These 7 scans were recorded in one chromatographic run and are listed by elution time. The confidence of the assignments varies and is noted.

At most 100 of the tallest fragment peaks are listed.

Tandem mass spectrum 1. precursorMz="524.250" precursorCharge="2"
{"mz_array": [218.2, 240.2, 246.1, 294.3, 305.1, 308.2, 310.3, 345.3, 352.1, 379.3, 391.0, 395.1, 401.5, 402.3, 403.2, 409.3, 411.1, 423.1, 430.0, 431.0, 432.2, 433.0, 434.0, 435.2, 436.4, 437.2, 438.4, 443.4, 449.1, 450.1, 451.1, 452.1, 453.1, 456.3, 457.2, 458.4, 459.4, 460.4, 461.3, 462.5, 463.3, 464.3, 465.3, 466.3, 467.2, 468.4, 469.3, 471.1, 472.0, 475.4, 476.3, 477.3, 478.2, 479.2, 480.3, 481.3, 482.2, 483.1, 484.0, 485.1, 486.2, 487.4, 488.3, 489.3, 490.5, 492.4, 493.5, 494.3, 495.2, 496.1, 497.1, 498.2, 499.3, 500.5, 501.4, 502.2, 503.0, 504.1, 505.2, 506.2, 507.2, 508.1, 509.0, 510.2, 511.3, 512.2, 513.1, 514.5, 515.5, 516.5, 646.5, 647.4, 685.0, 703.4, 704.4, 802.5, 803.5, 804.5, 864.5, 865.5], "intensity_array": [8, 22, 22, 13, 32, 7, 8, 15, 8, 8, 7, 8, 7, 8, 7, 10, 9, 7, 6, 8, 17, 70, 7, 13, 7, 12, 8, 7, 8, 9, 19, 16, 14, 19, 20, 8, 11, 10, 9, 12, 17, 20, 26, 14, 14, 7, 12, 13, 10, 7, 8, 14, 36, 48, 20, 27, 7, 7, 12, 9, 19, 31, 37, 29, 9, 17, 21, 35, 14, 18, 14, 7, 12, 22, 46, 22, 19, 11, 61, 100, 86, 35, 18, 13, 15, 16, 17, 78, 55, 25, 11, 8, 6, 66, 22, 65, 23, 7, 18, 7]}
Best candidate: AC[+71.0371]VGDVQER
Conf.: speculative
Other contenders: n/a
Ions assigned:
* 218.2 = a2
* 246.1 = b2
* 345.3 = b3
* 402.3 = b4
* 432.2 = y3
* 499.3 = b5-H2O
* 646.5 = y5
* 703.4 = y6
* 704.4 = y6 isotope
* 802.5 = y7
* 803.5 = y7 isotope

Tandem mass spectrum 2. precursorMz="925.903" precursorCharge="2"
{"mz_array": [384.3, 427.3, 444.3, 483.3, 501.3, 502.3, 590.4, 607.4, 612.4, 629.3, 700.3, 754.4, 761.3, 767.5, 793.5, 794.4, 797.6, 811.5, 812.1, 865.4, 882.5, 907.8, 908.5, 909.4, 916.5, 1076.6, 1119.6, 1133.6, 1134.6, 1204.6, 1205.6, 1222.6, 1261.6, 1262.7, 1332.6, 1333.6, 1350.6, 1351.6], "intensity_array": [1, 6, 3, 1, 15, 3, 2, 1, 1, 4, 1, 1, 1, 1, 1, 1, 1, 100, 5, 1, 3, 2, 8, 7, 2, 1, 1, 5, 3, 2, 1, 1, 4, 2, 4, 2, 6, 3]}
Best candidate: EQC[+57.0215]TAGAGC[+57.0215]C[+71.0371]LQPATGR
Conf.: fair
Other contenders: n/a
Ions assigned:
* 501.3 = y5
* 1133.6 = y10
* 1134.6 = y10 isotope
* 1204.6 = y11
* 1261.6 = y12
* 1262.7 = y12 isotope
* 1350.6 = b12
* 1351.6 = b12 isotope

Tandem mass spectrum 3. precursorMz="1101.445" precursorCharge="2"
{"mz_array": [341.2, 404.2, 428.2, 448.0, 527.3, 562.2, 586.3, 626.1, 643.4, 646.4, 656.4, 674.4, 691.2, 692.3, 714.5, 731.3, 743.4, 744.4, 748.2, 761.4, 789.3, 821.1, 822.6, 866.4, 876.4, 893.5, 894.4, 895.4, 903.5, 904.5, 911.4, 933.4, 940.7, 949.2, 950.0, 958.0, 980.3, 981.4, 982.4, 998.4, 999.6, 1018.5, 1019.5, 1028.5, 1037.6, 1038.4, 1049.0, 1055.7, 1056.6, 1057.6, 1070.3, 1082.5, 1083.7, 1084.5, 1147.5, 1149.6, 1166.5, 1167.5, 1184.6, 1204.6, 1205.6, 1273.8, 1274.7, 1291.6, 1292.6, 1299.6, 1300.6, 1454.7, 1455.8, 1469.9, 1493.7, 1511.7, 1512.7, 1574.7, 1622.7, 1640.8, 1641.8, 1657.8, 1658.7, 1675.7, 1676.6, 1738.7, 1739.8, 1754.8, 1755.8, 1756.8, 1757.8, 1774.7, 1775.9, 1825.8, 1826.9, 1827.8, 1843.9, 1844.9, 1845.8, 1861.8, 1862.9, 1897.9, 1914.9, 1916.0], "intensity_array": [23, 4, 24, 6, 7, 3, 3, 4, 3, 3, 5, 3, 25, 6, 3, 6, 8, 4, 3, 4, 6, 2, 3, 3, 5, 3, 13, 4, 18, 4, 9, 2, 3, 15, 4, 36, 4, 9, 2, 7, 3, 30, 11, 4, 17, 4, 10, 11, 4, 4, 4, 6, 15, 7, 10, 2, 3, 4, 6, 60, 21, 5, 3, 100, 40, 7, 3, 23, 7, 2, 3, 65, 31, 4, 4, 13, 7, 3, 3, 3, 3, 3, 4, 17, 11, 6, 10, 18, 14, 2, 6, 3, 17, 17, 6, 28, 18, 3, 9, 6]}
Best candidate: C[+71.0371]IC[+57.0215]NEGYSGEDC[+57.0215]SEVSPPK
Conf.: fair
Other contenders: n/a
Ions assigned:
* 341.2 = y3
* 428.2 = y4
* 527.3 = y5
* 562.2 = b4
* 646.4 = y12++
* 656.4 = y6
* 674.4 = b5-NH3
* 691.2 = b5
* 692.3 = b5 isotope
* 731.3 = b6-NH3
* 743.4 = y7
* 744.4 = y7 isotope
* 748.2 = b6
* 893.5 = b7-H2O
* 894.4 = b7-NH3
* 895.4 = b7-NH3 isotope
* 903.5 = y8
* 904.5 = y8 isotope
* 911.4 = b7
* 949.2 = y17-H2O++
* 958.0 = y17++
* 980.3 = b8-H2O
* 981.4 = b8-NH3
* 982.4 = b8-NH3 isotope
* 998.4 = b8
* 999.6 = b8 isotope
* 1018.5 = y9
* 1019.5 = y9 isotope
* 1037.6 = b9-H2O
* 1147.5 = y10
* 1166.5 = b10-H2O
* 1167.5 = b10-NH3
* 1184.6 = b10
* 1204.6 = y11
* 1205.6 = y11 isotope
* 1291.6 = y12
* 1292.6 = y12 isotope
* 1299.6 = b11
* 1300.6 = b11 isotope
* 1454.7 = y13
* 1455.8 = y13 isotope
* 1493.7 = y14-H2O
* 1511.7 = y14
* 1512.7 = y14 isotope
* 1622.7 = y15-H2O
* 1640.8 = y15
* 1641.8 = y15 isotope
* 1657.8 = b14-H2O
* 1675.7 = b14
* 1676.6 = b14 isotope
* 1754.8 = y16
* 1755.8 = y16 isotope
* 1757.8 = b15-NH3
* 1774.7 = b15
* 1775.9 = b15 isotope
* 1861.8 = b16
* 1862.9 = b16 isotope
* 1914.9 = y17
* 1916.0 = y17 isotope

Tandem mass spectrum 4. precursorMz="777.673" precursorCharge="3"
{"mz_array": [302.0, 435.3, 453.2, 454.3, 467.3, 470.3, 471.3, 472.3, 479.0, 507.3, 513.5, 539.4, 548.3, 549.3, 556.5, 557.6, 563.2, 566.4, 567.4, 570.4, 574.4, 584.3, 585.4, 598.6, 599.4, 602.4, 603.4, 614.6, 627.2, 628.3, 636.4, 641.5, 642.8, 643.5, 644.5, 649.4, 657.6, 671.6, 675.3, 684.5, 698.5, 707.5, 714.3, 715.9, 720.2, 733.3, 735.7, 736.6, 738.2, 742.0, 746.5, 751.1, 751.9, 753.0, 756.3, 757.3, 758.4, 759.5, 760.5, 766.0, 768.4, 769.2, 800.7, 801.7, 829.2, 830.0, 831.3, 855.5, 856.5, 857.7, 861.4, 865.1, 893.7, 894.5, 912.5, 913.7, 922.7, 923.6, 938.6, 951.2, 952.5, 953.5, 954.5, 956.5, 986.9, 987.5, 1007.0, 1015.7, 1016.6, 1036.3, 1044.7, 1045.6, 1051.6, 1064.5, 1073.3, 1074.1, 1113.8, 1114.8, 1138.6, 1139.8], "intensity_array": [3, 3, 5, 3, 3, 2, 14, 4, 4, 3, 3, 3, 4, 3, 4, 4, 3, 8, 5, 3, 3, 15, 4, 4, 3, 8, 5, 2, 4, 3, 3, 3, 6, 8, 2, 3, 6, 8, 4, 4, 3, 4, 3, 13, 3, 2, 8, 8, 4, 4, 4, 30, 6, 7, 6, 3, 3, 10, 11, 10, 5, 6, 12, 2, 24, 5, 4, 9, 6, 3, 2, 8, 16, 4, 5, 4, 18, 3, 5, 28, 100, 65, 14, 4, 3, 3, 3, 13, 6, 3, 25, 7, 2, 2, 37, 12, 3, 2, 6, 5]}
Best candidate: GEDE[+57.0215]DEVSEAQETPDHAIFR
Conf.: speculative
Other contenders: GEDED[+57.0215]EVSEAQETPDHAIFR (speculative); GEDEDEVSE[+57.0215]AQETPDHAIFR (speculative); GED[+57.0215]EDEVSEAQETPDHAIFR (speculative)
Ions assigned, assuming the first:
* 435.3 = y3
* 715.9 = y18+++
* 751.1 = y13++
* 758.4 = y6
* 800.7 = y14++
* 831.3 = b7
* 855.5 = y7
* 856.5 = y7 isotope
* 865.1 = y15++
* 922.7 = y16++
* 956.5 = y8
* 1015.7 = y17++
* 1073.3 = y18++

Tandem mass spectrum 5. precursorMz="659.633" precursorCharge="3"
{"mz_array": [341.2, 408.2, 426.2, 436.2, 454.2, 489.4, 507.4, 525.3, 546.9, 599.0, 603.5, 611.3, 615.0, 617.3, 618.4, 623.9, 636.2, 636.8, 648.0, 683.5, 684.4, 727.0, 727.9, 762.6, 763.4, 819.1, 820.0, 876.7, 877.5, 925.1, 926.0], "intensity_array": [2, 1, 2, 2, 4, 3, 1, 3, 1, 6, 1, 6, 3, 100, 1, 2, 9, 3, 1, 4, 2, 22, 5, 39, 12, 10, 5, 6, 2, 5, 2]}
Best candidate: AGPDLASC[+57.0215]LDVDEC[+57.0215]RE[+14.0157]R
Conf.: speculative
Other contenders: AGPDLASC[+57.0215]LDVDE[+14.0157]C[+57.0215]RER (speculative); AGPDLASC[+57.0215]LDVDEC[+57.0215]R[+14.0157]ER (speculative); AGPDLASC[+57.0215]LDVD[+14.0157]EC[+57.0215]RER (speculative)
Ions assigned, assuming the first:
* 341.2 = b4
* 426.2 = a5
* 436.2 = b5-H2O
* 454.2 = b5
* 489.4 = y7++
* 525.3 = b6
* 599.0 = b12-H2O++
* 617.3 = y15+++
* 636.2 = y16+++
* 683.5 = y10++
* 727.0 = y11++
* 762.6 = y12++
* 819.1 = y13++
* 876.7 = y14++
* 925.1 = y15++

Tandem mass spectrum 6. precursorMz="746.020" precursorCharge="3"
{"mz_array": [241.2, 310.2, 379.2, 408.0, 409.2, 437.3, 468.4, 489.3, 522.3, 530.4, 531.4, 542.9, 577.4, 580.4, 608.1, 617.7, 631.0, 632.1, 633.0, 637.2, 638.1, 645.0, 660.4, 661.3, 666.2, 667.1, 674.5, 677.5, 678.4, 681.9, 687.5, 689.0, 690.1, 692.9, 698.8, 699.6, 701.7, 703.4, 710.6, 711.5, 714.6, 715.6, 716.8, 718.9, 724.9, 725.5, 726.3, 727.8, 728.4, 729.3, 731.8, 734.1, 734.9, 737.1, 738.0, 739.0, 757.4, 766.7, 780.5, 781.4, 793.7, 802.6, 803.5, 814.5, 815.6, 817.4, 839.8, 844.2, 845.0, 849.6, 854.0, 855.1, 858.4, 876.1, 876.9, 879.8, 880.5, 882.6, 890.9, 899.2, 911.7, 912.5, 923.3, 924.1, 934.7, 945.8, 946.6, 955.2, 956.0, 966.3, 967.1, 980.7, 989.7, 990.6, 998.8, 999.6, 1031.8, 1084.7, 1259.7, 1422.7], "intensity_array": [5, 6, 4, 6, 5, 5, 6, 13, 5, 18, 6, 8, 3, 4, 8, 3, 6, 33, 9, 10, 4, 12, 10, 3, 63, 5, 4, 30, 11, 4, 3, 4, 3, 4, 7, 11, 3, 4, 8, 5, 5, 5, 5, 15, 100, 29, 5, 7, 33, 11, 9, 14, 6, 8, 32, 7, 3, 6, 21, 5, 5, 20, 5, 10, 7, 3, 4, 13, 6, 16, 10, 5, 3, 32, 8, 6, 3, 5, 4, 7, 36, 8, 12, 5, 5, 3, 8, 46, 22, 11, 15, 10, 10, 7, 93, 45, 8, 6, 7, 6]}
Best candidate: [+27.9949]-IVSSAM[+15.9949]EPDREYHFGQAVR
Conf.: fair
Other contenders: n/a
Ions assigned:
* 241.2 = b2
* 310.2 = b3-H2O
* 489.3 = y8++
* 530.4 = y5
* 531.4 = y5 isotope
* 632.1 = y10++
* 637.2 = y16+++
* 666.2 = y17+++
* 677.5 = y6
* 678.4 = y6 isotope
* 738.0 = y12++
* 780.5 = b13++
* 802.6 = y13++
* 814.5 = y7
* 815.6 = y7 isotope
* 854.0 = b14++
* 876.1 = y14++
* 882.6 = b15++
* 911.7 = y15++
* 955.2 = y16++
* 989.7 = y17-H2O++
* 998.8 = y17++
* 1031.8 = b18++
* 1259.7 = b11
* 1422.7 = b12

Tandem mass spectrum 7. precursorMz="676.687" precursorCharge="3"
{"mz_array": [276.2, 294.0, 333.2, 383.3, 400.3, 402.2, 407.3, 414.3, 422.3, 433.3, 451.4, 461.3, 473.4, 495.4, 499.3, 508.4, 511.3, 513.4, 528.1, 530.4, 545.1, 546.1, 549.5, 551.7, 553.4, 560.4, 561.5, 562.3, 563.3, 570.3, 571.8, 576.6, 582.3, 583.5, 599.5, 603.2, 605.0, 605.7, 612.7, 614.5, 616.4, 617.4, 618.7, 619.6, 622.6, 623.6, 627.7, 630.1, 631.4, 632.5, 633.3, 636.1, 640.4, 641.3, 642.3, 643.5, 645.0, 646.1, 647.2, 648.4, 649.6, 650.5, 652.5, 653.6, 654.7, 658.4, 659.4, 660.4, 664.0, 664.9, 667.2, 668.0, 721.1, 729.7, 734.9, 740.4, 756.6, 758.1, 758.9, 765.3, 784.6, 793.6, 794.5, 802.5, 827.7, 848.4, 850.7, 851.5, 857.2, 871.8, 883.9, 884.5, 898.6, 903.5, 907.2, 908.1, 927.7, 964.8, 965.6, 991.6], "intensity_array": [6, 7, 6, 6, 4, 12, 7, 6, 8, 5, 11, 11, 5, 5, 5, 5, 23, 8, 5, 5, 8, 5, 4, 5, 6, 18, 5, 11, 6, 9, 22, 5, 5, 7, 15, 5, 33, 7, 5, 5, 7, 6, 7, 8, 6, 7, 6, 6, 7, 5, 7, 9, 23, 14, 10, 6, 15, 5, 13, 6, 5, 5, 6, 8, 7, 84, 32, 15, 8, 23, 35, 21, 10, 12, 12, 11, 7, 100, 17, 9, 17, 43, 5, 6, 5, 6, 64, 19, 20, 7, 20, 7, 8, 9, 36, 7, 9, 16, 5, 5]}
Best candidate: LNEAAAGLN[+0.9840]QAATELVQASR
Conf.: tentative
Other contenders: LNEAAAGLNQ[+0.9840]AATELVQASR (speculative)
Ions assigned, assuming the first:
* 333.2 = y3
* 461.3 = y4
* 499.3 = b5
* 560.4 = y5
* 561.5 = y5 isotope
* 570.3 = b6
* 605.0 = b13-H2O++
* 645.0 = y12++
* 729.7 = y14++
* 734.9 = b15++
* 740.4 = b8
* 765.3 = y15++
* 784.6 = b16++
* 802.5 = y7
* 883.9 = b18++
* 903.5 = y8
* 927.7 = b19++

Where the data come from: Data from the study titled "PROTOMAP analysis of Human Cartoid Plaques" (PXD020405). Sample: Homo sapiens. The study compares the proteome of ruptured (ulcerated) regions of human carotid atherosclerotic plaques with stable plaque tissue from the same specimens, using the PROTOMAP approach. 100 µg protein extract separated on 10% SDS-PAGE; each lane cut into 22 bands, in-gel trypsin digestion; label-free LC-MS/MS on LTQ or LTQ Orbitrap Velos. Conditions of this sample: material: carotid atherosclerotic plaque tissue; clinical group: carotid atherosclerosis; method: SDS-PAGE in-gel tryptic digest, label-free LC-MS/MS; fraction: gel band 2. The sample was digested using trypsin. MS/MS fragmentation: CID. Fragment tolerance: 0.5 m/z.